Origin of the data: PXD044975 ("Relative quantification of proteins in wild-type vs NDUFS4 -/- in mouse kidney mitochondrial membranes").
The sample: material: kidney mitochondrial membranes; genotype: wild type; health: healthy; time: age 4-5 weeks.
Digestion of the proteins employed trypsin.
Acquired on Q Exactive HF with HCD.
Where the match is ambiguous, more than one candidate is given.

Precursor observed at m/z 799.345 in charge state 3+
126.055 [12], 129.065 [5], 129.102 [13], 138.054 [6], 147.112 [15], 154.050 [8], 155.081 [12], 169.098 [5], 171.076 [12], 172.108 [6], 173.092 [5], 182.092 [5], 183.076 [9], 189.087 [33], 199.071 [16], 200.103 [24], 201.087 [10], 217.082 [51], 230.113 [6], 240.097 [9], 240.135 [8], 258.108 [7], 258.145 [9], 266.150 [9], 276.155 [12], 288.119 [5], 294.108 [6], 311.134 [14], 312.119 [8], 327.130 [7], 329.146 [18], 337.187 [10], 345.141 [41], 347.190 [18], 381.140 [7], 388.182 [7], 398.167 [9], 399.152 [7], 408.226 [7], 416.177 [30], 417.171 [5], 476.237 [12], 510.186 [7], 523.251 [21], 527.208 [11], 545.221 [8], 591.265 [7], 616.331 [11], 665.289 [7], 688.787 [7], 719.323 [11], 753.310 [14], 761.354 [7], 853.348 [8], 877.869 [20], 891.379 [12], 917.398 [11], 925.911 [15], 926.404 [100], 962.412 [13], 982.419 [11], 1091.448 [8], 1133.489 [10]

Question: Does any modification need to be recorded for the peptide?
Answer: Yes, the peptide bears deamidation on N19.

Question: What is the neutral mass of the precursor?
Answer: Subtract 1.00728 from the m/z and multiply the result by 3: 2395.013 Da.

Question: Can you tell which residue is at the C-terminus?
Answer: Lysine [K].

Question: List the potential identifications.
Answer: SEQAEPPAAADTHEAGDQN[Deamidated]EAEK (almost certain)

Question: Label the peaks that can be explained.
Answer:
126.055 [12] [none], 129.065 [5] [internal-AG], 129.102 [13] [y1-H2O], 138.054 [6] [none], 147.112 [15] [y1], 154.050 [8] [none], 155.081 [12] [none], 169.098 [5] [internal-PA], 171.076 [12] [none], 172.108 [6] [internal-QA-CO], 173.092 [5] [internal-AE-CO], 182.092 [5] [none], 183.076 [9] [internal-AE-H2O], 189.087 [33] [a2], 199.071 [16] [b2-H2O], 200.103 [24] [internal-QA], 201.087 [10] [internal-AE], 217.082 [51] [b2], 230.113 [6] [internal-EQ-CO], 240.097 [9] [internal-EQ-H2O], 240.135 [8] [internal-PAA], 258.108 [7] [internal-EQ], 258.145 [9] [y2-H2O], 266.150 [9] [internal-PPA], 276.155 [12] [y2], 288.119 [5] [internal-ADT], 294.108 [6] [none], 311.134 [14] [internal-EQA-H2O], 312.119 [8] [none], 327.130 [7] [b3-H2O], 329.146 [18] [internal-EQA], 337.187 [10] [internal-PPAA], 345.141 [41] [b3], 347.190 [18] [y3], 381.140 [7] [none], 388.182 [7] [a4], 398.167 [9] [b4-H2O], 399.152 [7] [b4-NH3], 408.226 [7] [internal-PPAAA], 416.177 [30] [b4], 417.171 [5] [none], 476.237 [12] [y4], 510.186 [7] [none], 523.251 [21] [internal-PPAAAD], 527.208 [11] [b5-H2O], 545.221 [8] [b5], 591.265 [7] [y5], 616.331 [11] [none], 665.289 [7] [y12++], 688.787 [7] [none], 719.323 [11] [y6], 753.310 [14] [none], 761.354 [7] [none], 853.348 [8] [none], 877.869 [20] [y17++], 891.379 [12] [y8], 917.398 [11] [y18-H2O++], 925.911 [15] [none], 926.404 [100] [y18++], 962.412 [13] [y9], 982.419 [11] [y19-NH3++], 1091.448 [8] [y10], 1133.489 [10] [none]